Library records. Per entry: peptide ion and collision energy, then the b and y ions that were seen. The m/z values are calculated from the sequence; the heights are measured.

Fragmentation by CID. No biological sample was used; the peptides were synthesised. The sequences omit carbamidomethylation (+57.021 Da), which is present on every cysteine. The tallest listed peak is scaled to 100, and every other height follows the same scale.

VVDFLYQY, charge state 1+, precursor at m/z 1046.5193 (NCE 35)
-----
* 310.140 -> 2.0 y2
* 314.171 -> 2.0 b3
* 461.239 -> 5.0 b4
* 473.203 -> 13.0 y3
* 574.324 -> 39.0 b5
* 586.287 -> 6.0 y4
* 733.356 -> 7.0 y5
* 737.387 -> 75.0 b6
* 848.383 -> 16.0 y6
* 865.445 -> 100.0 b7
-----

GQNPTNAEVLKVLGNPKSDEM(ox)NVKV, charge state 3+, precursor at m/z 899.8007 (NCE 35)
-----
* 300.130 -> 1.6 b3
* 581.792 -> 4.8 y10(2+)
* 606.328 -> 1.6 y5
* 612.274 -> 3.2 b6
* 638.814 -> 1.6 y11(2+)
* 667.324 -> 3.2 y12(2+)
* 683.311 -> 1.6 b7
* 711.391 -> 3.2 b14(2+)
* 723.867 -> 3.2 y13(2+)
* 735.371 -> 11.3 y6
* 768.412 -> 1.6 b15(2+)
* 773.401 -> 4.8 y14(2+)
* 812.353 -> 3.2 b8
* 816.939 -> 12.9 b16(2+)
* 837.448 -> 3.2 y15(2+)
* 850.398 -> 11.3 y7
* 937.430 -> 3.2 y8
* 943.524 -> 4.8 y17(2+)
* 982.016 -> 8.1 b19(2+)
* 1008.046 -> 9.7 y18(2+)
* 1043.564 -> 12.9 y19(2+)
* 1046.537 -> 3.2 b20(2+)
* 1065.525 -> 1.6 y9
* 1100.586 -> 11.3 y20(2+)
* 1120.055 -> 1.6 b21(2+)
* 1151.110 -> 8.1 y21(2+)
* 1152.601 -> 3.2 b11
* 1162.577 -> 4.8 y10
* 1177.076 -> 6.5 b22(2+)
* 1199.636 -> 100.0 y22(2+)
* 1226.610 -> 19.4 b23(2+)
* 1256.657 -> 41.9 y23(2+)
* 1333.642 -> 3.2 y12
* 1535.818 -> 3.2 b15
-----

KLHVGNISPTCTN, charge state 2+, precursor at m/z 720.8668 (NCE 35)
-----
* 234.108 -> 5.0 y2
* 242.186 -> 5.0 b2
* 379.245 -> 7.0 b3
* 381.735 -> 3.0 b7(2+)
* 394.139 -> 9.0 y3
* 425.251 -> 2.0 b8(2+)
* 473.777 -> 2.0 b9(2+)
* 478.314 -> 23.0 b4
* 495.187 -> 5.0 y4
* 524.301 -> 7.0 b10(2+)
* 535.335 -> 4.0 b5
* 592.240 -> 100.0 y5
* 600.277 -> 23.0 y11(2+)
* 604.316 -> 37.0 b11(2+)
* 649.378 -> 12.0 b6
* 654.840 -> 93.0 b12(2+)
* 656.819 -> 7.0 y12(2+)
* 679.272 -> 72.0 y6
* 762.462 -> 72.0 b7
* 792.356 -> 5.0 y7
* 849.494 -> 95.0 b8
* 906.399 -> 2.0 y8
* 946.547 -> 6.0 b9
* 963.420 -> 23.0 y9
* 1047.595 -> 24.0 b10
* 1062.488 -> 10.0 y10
* 1199.547 -> 13.0 y11
* 1207.625 -> 11.0 b11
* 1312.631 -> 5.0 y12
-----

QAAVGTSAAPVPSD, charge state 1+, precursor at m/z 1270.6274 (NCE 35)
-----
* 370.208 -> 2.0 b4
* 514.251 -> 23.0 y5
* 528.278 -> 2.0 b6
* 585.288 -> 19.0 y6
* 615.310 -> 3.0 b7
* 656.325 -> 5.0 y7
* 686.347 -> 9.0 b8
* 743.357 -> 6.0 y8
* 757.384 -> 50.0 b9
* 844.405 -> 3.0 y9
* 854.437 -> 5.0 b10
* 901.426 -> 17.0 y10
* 953.505 -> 100.0 b11
* 1000.495 -> 12.0 y11
* 1050.558 -> 2.0 b12
* 1071.532 -> 10.0 y12
* 1137.590 -> 14.0 b13
-----

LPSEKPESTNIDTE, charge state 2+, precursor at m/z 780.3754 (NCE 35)
-----
* 249.108 -> 7.0 y2
* 298.176 -> 1.0 b3
* 364.135 -> 7.0 y3
* 427.219 -> 10.0 b4
* 477.219 -> 3.0 y4
* 542.269 -> 6.0 b10(2+)
* 555.314 -> 22.0 b5
* 567.270 -> 2.0 y10(2+)
* 591.262 -> 15.0 y5
* 598.812 -> 20.0 b11(2+)
* 652.366 -> 3.0 b6
* 656.325 -> 100.0 b12(2+)
* 675.307 -> 7.0 y12(2+)
* 692.310 -> 8.0 y6
* 706.849 -> 56.0 b13(2+)
* 723.833 -> 28.0 y13(2+)
* 868.441 -> 6.0 b8
* 908.384 -> 1.0 y8
* 969.489 -> 12.0 b9
* 1005.437 -> 29.0 y9
* 1083.532 -> 20.0 b10
* 1133.532 -> 8.0 y10
* 1196.616 -> 44.0 b11
* 1262.575 -> 1.0 y11
* 1311.643 -> 23.0 b12
* 1349.607 -> 7.0 y12
-----

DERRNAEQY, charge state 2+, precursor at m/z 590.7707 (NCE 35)
-----
* 436.204 -> 10.0 b7(2+)
* 468.736 -> 44.0 y7(2+)
* 500.234 -> 8.0 b8(2+)
* 533.257 -> 100.0 y8(2+)
* 780.363 -> 1.0 y6
-----

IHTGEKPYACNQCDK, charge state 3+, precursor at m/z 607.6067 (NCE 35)
-----
* 251.150 -> 44.1 b2
* 262.140 -> 1.1 y2
* 352.198 -> 4.3 b3
* 412.655 -> 1.1 y6(2+)
* 422.170 -> 2.1 y3
* 499.259 -> 1.1 b9(2+)
* 538.262 -> 1.1 b5
* 550.229 -> 2.1 y4
* 578.232 -> 9.7 y9(2+)
* 579.274 -> 7.5 b10(2+)
* 642.279 -> 7.5 y10(2+)
* 664.272 -> 4.3 y5
* 666.357 -> 1.1 b6
* 706.800 -> 2.1 y11(2+)
* 735.311 -> 33.3 y12(2+)
* 763.410 -> 1.1 b7
* 780.340 -> 1.1 b13(2+)
* 785.835 -> 100.0 y13(2+)
* 824.303 -> 7.5 y6
* 837.854 -> 10.8 b14(2+)
* 854.364 -> 2.1 y14(2+)
* 895.340 -> 7.5 y7
* 1058.403 -> 2.1 y8
* 1155.456 -> 11.8 y9
* 1157.541 -> 1.1 b10
-----